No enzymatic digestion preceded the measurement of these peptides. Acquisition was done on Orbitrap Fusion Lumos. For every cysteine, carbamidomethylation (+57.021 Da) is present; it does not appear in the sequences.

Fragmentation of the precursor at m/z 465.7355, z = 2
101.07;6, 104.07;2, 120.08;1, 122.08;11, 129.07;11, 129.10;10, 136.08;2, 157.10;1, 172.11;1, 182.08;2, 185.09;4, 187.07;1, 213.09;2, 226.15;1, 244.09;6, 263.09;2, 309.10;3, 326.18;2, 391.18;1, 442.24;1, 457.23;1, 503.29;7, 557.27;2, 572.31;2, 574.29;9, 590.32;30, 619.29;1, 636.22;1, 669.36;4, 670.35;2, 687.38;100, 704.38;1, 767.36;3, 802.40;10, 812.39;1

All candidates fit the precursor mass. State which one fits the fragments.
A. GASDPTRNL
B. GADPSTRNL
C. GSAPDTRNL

Answer: B
How many b and y ions match? 3 for A, 6 for B and 1 for C.

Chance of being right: 0.99
Explained peaks: [(503.29, "y4"), (590.32, "y5"), (687.38, "y6"), (802.40, "y7"), (129.07, "b2"), (244.09, "b3"), (572.31, "y5-H2O"), (669.36, "y6-H2O"), (670.35, "y6-NH3"), (391.18, "b8-H2O 2+"), (101.07, "a2"), (157.10, "int. PS-CO"), (185.09, "int. PS"), (187.07, "int. AD"), (213.09, "int. DP"), (442.24, "int. PSTR")]